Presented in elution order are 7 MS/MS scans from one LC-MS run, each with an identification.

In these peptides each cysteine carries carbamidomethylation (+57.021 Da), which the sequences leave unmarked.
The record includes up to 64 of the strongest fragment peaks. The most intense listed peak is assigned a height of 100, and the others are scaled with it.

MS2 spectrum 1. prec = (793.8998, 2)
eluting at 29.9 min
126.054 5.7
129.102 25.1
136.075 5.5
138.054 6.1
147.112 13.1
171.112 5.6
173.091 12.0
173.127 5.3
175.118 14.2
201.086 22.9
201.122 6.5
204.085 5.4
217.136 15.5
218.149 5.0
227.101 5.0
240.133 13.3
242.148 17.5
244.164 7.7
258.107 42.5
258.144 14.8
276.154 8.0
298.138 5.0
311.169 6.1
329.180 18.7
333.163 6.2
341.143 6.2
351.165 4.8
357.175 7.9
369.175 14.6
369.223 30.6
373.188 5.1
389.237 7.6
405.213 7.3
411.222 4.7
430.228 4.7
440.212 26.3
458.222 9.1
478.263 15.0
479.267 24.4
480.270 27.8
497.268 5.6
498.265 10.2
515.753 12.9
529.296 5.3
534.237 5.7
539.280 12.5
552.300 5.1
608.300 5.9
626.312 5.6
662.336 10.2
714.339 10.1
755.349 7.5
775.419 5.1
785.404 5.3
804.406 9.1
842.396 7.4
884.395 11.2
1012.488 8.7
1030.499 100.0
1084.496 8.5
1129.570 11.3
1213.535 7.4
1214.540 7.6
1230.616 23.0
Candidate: AEGVTVPEAAKEEEK, 99%
Modified residues: none
Calculated mass: 1585.7835 Da
Source protein: S100 calcium binding protein U (s100u, A0A671UU33)
Identified fragments: 147.112 [y1], 276.154 [y2], 534.237 [y4], 662.336 [y5], 804.406 [y7], 1030.499 [y9], 515.753 [y9++], 1129.570 [y10], 1230.616 [y11], 201.086 [b2], 258.107 [b3], 357.175 [b4], 458.222 [b5], 129.102 [y1-H2O], 258.144 [y2-H2O], 1012.488 [y9-H2O], 440.212 [b5-H2O], 539.280 [b6-H2O], 173.091 [a2], 329.180 [a4], 430.228 [a5], 173.127 [int VT-CO], 201.122 [int VT], 227.101 [int PE], 298.138 [int PEA], 369.175 [int PEAA], 497.268 [int PEAAK], 626.312 [int PEAAKE]

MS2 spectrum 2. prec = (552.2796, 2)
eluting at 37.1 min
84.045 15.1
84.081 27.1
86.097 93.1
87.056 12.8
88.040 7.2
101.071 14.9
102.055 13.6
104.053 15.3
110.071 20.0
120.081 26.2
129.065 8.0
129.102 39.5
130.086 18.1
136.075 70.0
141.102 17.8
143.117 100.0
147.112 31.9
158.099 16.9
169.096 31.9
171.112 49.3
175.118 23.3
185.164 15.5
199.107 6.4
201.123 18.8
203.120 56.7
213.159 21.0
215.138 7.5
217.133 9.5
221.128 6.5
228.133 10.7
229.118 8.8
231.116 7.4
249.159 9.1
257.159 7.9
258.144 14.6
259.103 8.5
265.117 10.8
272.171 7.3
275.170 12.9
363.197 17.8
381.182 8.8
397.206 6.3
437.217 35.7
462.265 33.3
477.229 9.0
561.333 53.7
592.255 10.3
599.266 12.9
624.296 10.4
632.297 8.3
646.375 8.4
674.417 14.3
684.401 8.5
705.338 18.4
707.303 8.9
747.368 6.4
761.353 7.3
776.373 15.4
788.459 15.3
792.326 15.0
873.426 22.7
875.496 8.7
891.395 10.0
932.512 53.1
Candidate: VLVCGDVEGR, 90%
Modified residues: only the fixed ones
Calculated mass: 1102.5441 Da
Source protein: CWF19-like protein 1 (CWF19L1, A0A671YAG3)
Identified fragments: 175.118 [y1], 632.297 [y6], 792.326 [y7], 891.395 [y8], 213.159 [b2], 185.164 [a2], 84.045 [immonium E-H2O], 86.097 [immonium L/I], 88.040 [immonium D], 102.055 [immonium E]

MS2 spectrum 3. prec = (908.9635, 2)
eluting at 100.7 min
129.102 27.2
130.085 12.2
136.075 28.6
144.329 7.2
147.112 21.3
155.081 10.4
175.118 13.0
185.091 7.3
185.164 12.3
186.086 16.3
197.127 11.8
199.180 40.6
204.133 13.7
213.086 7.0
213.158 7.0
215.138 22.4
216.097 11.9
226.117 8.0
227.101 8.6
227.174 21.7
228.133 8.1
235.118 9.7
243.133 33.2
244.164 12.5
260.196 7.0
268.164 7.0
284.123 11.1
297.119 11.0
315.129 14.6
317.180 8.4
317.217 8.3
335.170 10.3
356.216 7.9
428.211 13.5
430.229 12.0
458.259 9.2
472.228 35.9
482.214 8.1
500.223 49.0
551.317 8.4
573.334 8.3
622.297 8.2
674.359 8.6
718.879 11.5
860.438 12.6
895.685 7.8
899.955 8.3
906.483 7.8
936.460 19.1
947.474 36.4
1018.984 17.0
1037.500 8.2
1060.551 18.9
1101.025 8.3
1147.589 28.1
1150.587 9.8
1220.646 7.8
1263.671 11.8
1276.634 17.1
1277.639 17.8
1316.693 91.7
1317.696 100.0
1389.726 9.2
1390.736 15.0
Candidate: LEGQLESLSSEANQALK, 99%
Modified residues: none
Calculated mass: 1815.9214 Da
Source protein: Golgin A3 (GOLGA3, A0A671TGZ9)
Identified fragments: 147.112 [y1], 260.196 [y2], 573.334 [y5], 860.438 [y8], 947.474 [y9], 1060.551 [y10], 1147.589 [y11], 1276.634 [y12], 1389.726 [y13], 243.133 [b2], 428.211 [b4], 129.102 [y1-H2O], 130.085 [y1-NH3], 215.138 [a2], 899.955 [prec-H2O++], 297.119 [int EGQ-H2O], 315.129 [int EGQ], 1277.639 [y12 M+1], 1390.736 [y13 M+1]

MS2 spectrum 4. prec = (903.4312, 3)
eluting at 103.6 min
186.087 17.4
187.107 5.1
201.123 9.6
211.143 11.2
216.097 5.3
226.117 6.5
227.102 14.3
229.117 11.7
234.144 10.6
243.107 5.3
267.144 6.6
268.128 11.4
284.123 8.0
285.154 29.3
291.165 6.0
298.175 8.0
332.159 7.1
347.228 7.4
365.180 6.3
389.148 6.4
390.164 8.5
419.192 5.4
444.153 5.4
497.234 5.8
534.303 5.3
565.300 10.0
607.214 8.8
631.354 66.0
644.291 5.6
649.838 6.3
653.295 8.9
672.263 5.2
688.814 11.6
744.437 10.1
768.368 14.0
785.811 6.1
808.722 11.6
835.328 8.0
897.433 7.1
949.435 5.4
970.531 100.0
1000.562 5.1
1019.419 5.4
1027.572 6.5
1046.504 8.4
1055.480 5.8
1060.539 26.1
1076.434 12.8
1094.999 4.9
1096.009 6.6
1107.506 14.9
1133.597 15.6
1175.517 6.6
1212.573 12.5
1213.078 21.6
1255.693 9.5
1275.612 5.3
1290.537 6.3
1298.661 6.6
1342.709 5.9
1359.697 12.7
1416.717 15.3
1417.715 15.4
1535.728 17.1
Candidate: QGVPLSQTSSSTPYTQHNMVSMLSK, 90%
Modified residues: none
Calculated mass: 2707.2946 Da
Source protein: Ubiquitin associated protein 2-like (UBAP2L, A0A671VQJ6)
Identified fragments: 234.144 [y2], 347.228 [y3], 565.300 [y5], 1046.504 [y9], 1275.612 [y11], 1535.728 [y13], 768.368 [y13++], 949.435 [y17++], 1107.506 [y20++], 1212.573 [y22++], 808.722 [y22+++], 186.087 [b2], 285.154 [b3], 267.144 [b3-H2O], 268.128 [b3-NH3], 365.180 [b4-NH3], 897.433 [prec-H2O+++], 298.175 [int PLS], 332.159 [int SML], 419.192 [int SMLS], 1213.078 [y22++ M+1]

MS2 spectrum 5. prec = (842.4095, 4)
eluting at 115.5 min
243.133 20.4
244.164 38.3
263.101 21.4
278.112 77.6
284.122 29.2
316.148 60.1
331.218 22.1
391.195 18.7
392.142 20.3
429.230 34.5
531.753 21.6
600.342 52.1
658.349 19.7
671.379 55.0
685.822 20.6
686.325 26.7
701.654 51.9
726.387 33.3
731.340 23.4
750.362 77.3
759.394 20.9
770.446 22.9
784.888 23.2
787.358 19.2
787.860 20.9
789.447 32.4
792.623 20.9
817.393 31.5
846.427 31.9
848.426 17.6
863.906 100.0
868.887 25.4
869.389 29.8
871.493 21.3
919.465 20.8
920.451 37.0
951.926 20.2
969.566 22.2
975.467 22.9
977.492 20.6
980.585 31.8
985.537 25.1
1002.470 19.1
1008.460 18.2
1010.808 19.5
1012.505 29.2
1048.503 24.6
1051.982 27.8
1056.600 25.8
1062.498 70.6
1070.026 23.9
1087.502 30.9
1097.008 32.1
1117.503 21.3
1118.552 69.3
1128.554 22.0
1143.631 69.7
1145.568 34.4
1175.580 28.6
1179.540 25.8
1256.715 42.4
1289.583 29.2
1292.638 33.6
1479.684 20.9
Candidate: LSHTEDHNQFLHNYPSLSALSESTHSSSIK, 90%
Modified residues: none
Calculated mass: 3365.5913 Da
Identified fragments: 658.349 [y6], 759.394 [y7], 846.427 [y8], 975.467 [y9], 1062.498 [y10], 531.753 [y10++], 1175.580 [y11], 787.358 [b13++], 868.887 [b14++], 731.340 [b19+++], 951.926 [b16-H2O++], 1008.460 [b17-H2O++], 1051.982 [b18-H2O++], 1087.502 [b19-H2O++], 787.860 [b13++ M+1], 869.389 [b14++ M+1]

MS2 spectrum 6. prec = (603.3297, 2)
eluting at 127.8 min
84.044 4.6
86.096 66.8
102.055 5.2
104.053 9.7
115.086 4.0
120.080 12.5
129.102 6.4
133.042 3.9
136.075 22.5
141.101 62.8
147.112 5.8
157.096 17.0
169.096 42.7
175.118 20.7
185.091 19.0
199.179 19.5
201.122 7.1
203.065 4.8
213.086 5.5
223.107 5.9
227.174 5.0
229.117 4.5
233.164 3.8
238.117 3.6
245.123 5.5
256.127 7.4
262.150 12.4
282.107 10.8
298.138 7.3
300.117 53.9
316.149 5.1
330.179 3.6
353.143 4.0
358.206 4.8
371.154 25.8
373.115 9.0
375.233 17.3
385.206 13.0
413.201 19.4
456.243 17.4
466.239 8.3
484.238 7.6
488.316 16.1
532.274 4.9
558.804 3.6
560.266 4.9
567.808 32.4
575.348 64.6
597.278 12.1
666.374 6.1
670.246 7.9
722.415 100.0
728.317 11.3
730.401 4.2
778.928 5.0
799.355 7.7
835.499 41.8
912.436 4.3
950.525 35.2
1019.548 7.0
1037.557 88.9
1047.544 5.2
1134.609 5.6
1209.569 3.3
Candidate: APSDLFSIISR, 99%
Modified residues: none
Calculated mass: 1204.6452 Da
Identified fragments: 175.118 [y1], 262.150 [y2], 375.233 [y3], 488.316 [y4], 575.348 [y5], 722.415 [y6], 835.499 [y7], 950.525 [y8], 1037.557 [y9], 1134.609 [y10], 567.808 [y10++], 169.096 [b2], 256.127 [b3], 371.154 [b4], 484.238 [b5], 245.123 [y2-NH3], 358.206 [y3-NH3], 1019.548 [y9-H2O], 558.804 [y10-H2O++], 238.117 [b3-H2O], 353.143 [b4-H2O], 141.101 [a2], 456.243 [a5], 157.096 [int PS-CO], 185.091 [int PS], 199.179 [int II-CO], 201.122 [int SI], 203.065 [int SD], 227.174 [int II], 229.117 [int DL], 282.107 [int PSD-H2O], 298.138 [int SDL-H2O], 300.117 [int PSD], 316.149 [int SDL], 413.201 [int PSDL], 560.266 [int PSDLF], 86.096 [immonium L/I], 120.080 [immonium F]

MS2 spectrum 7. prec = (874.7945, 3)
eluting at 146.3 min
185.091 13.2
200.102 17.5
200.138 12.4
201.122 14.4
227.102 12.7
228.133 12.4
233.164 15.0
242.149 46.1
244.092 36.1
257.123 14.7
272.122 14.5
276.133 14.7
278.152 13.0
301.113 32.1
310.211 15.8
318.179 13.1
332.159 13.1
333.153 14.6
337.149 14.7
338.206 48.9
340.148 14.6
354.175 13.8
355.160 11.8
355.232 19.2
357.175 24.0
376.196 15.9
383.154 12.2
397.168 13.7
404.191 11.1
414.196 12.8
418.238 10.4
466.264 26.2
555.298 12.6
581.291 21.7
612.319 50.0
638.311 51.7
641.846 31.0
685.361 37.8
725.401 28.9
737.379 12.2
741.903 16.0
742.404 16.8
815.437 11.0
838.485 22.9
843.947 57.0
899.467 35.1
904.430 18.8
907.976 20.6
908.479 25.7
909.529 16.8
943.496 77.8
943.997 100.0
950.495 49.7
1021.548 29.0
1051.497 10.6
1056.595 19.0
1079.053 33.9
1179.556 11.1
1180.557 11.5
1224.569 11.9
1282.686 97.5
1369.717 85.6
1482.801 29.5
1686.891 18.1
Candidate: [Gln->pyro-Glu]-QLLQDGVAQGFISPEFALLGHRDK, 99%
Modified residues: cyclisation to pyroglutamate on the N-terminus
Calculated mass: 2621.3602 Da
Source protein: Peptidoglycan recognition protein 5 (pglyrp5, A0A671V1U8)
Identified fragments: 418.238 [y3], 555.298 [y4], 278.152 [y4++], 612.319 [y5], 725.401 [y6], 838.485 [y7], 909.529 [y8], 1056.595 [y9], 1282.686 [y11], 641.846 [y11++], 1369.717 [y12], 685.361 [y12++], 1482.801 [y13], 741.903 [y13++], 815.437 [y14++], 1686.891 [y15], 843.947 [y15++], 907.976 [y16++], 943.496 [y17++], 1021.548 [y19++], 1079.053 [y20++], 338.206 [b3], 466.264 [b4], 581.291 [b5], 638.311 [b6], 737.379 [b7], 899.467 [y16-NH3++], 310.211 [a3], 185.091 [int SP], 200.102 [int AQ], 201.122 [int IS], 227.102 [int PE], 228.133 [int GVA], 242.149 [int LQ], 244.092 [int QD], 257.123 [int AQG], 272.122 [int DGV], 301.113 [int QDG], 318.179 [int GFI], 333.153 [int QGF], 355.232 [int LLQ], 357.175 [int LQD], 404.191 [int AQGF], 414.196 [int LQDG], 742.404 [y13++ M+1], 908.479 [y16++ M+1], 943.997 [y17++ M+1]

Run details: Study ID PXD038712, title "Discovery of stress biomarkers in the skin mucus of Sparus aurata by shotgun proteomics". This one is from Sparus aurata. Cleaved with trypsin. Instrument: Q Exactive.